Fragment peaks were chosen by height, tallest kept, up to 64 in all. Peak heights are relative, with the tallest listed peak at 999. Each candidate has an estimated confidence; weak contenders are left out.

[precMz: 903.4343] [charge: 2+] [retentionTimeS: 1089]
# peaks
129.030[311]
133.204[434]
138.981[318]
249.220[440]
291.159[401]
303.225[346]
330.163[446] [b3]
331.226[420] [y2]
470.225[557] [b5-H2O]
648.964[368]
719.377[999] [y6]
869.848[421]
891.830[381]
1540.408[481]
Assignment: (ac)-STVSAQPTTGDTGTERR (60%)
Precursor neutral mass: 1804.854 Da

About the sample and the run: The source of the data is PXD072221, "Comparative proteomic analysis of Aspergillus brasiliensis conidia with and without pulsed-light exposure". Derived from Aspergillus brasiliensis CBS 101740. Recorded for this sample: strain: CBS 101740; material: conidia; treatment: pulsed light; dose: 1.24 J/cm2. Cleaved with trypsin. Data were collected on Q Exactive HF.